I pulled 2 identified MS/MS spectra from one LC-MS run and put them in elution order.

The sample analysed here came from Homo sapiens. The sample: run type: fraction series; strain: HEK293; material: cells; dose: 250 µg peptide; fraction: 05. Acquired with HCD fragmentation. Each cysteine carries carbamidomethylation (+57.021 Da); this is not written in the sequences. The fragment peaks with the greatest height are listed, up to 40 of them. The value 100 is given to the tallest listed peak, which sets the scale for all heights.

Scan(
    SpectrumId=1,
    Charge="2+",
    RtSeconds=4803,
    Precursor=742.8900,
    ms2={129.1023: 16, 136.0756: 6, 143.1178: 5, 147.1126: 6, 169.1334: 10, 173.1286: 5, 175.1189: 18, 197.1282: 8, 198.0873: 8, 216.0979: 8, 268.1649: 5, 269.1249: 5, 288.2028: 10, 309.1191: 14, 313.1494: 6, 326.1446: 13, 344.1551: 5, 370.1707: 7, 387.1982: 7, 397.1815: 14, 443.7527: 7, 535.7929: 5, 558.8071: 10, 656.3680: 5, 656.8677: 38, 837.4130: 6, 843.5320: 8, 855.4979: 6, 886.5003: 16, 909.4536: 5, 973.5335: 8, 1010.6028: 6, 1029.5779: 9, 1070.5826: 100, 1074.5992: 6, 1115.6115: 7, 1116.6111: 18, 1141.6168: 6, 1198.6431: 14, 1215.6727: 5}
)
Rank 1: GASAGAPSPTLELASR
Conf.: strong, 90%
Precursor error: +1.6 ppm | Bond coverage: 7 of 15 | From protein: BTB/POZ domain-containing protein KCTD12 (KCTD12, Q96CX2)
Annotated peaks: y1 = 175.1189, b3-H2O = 198.0873, b3 = 216.0979, b4-H2O = 269.1249, int GAPS = 313.1494, b5-H2O = 326.1446, b5 = 344.1551, b6-H2O = 397.1815, y8(2+) = 443.7527, y10(2+) = 535.7929, y8 = 886.5003, y9 = 973.5335, y10 = 1070.5826, y11 = 1141.6168, y12 = 1198.6431

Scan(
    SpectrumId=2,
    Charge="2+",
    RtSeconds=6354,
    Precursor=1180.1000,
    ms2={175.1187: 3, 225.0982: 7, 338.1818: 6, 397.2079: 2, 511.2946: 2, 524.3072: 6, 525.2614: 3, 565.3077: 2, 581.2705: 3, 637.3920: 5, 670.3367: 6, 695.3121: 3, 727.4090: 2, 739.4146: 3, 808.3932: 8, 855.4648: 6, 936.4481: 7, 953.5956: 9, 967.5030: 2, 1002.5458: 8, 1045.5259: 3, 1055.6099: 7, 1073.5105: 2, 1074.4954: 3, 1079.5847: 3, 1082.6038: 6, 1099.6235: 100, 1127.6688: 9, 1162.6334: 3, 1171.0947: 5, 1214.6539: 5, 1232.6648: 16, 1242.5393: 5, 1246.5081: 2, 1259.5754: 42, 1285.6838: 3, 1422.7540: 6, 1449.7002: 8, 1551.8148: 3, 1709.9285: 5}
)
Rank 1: SHLQDNIQHADPPVQILYNR selected as M+1
Conf.: strong, 90%
Bond coverage: 11 of 19
Annotated peaks: y1 = 175.1187, b2 = 225.0982, b3 = 338.1818, y4 = 565.3077, b5 = 581.2705, b6 = 695.3121, b7 = 808.3932, b8 = 936.4481, b9 = 1073.5105, y9-NH3 = 1082.6038, y9 = 1099.6235, precursor-NH3(2+) = 1171.0947, y10 = 1214.6539, b11-NH3 = 1242.5393, b11 = 1259.5754, y11 = 1285.6838, y12 = 1422.7540